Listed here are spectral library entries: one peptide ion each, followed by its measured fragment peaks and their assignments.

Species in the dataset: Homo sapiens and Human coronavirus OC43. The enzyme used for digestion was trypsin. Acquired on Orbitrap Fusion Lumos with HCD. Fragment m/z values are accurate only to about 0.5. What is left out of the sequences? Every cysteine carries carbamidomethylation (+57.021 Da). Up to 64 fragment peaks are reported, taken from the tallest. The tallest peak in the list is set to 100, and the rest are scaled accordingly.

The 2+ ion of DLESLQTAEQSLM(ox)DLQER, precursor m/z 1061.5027
(175.20, 47%) = y1
(201.08, 56%) = a2
(229.15, 66%) = b2
(242.26, 44%)
(260.15, 27%)
(304.15, 32%) = y2
(330.15, 31%) = a3
(345.21, 34%)
(358.13, 35%) = b3
(373.11, 32%)
(426.05, 26%)
(427.22, 89%) = b4-H2O
(428.09, 28%) = b4-H2O iso1
(430.13, 27%)
(432.10, 38%) = y3
(445.10, 48%) = b4
(512.21, 26%)
(513.17, 29%)
(540.24, 32%) = b5-H2O
(545.20, 39%) = y4
(558.23, 27%) = b5
(660.17, 31%) = y5
(706.22, 52%)
(807.15, 47%) = y6
(808.19, 32%)
(857.34, 32%)
(890.70, 35%)
(943.07, 34%)
(944.47, 29%)
(993.38, 25%)
(1007.37, 57%) = y8
(1008.31, 47%) = y8 iso1
(1052.70, 30%) = p-H2O++
(1064.44, 28%)
(1100.32, 30%)
(1110.50, 26%)
(1135.43, 53%) = y9
(1136.48, 47%) = y9 iso1
(1200.51, 27%)
(1201.53, 39%)
(1233.79, 29%)
(1264.58, 48%) = y10
(1265.62, 71%)
(1266.51, 26%)
(1272.60, 47%)
(1286.79, 26%)
(1287.65, 30%) = a12
(1335.64, 49%) = y11
(1336.70, 78%)
(1356.66, 26%)
(1373.65, 65%)
(1374.73, 34%)
(1402.67, 30%)
(1406.73, 34%)
(1420.15, 31%)
(1436.75, 55%) = y12
(1437.66, 100%)
(1438.64, 30%)
(1501.64, 39%)
(1547.72, 34%)
(1548.76, 28%)
(1565.75, 63%)
(1612.85, 49%)
(1613.80, 48%)
Match confidence: 99%

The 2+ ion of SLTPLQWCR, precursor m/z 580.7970
(110.01, 5%)
(129.06, 3%)
(129.99, 3%)
(136.06, 13%)
(159.07, 5%) = imm. W
(171.10, 5%)
(173.12, 50%) = a2
(173.96, 4%)
(175.04, 8%) = y1
(182.06, 4%)
(183.13, 10%) = b2-H2O
(187.10, 3%)
(199.23, 4%)
(201.19, 42%) = b2
(202.13, 3%)
(211.18, 6%)
(215.16, 5%)
(240.16, 3%)
(242.08, 4%)
(256.20, 6%)
(257.27, 6%)
(258.22, 5%)
(294.22, 4%)
(302.17, 13%) = b3
(312.02, 5%)
(335.16, 4%) = y2
(339.20, 6%)
(345.20, 6%)
(357.09, 3%)
(381.11, 4%) = b4-H2O
(382.03, 4%)
(385.57, 3%)
(422.09, 3%)
(430.21, 58%) = y6++
(430.90, 5%)
(440.43, 5%)
(471.79, 16%) = y7-H2O++
(480.87, 30%) = y7++
(521.13, 16%) = y3
(528.53, 4%)
(531.36, 4%)
(540.11, 3%)
(563.20, 4%)
(572.10, 9%)
(588.15, 6%)
(632.06, 4%)
(649.19, 30%) = y4
(650.12, 5%) = y4 iso1
(651.00, 3%)
(659.43, 3%)
(660.32, 5%)
(661.44, 5%)
(693.08, 3%)
(704.34, 5%)
(762.23, 22%) = y5
(763.23, 4%) = y5 iso1
(787.14, 4%)
(788.19, 11%)
(789.34, 8%)
(842.49, 4%)
(859.33, 100%) = y6
(860.50, 25%) = y6 iso1
(916.37, 3%)
(960.57, 27%) = y7
Match confidence: 99%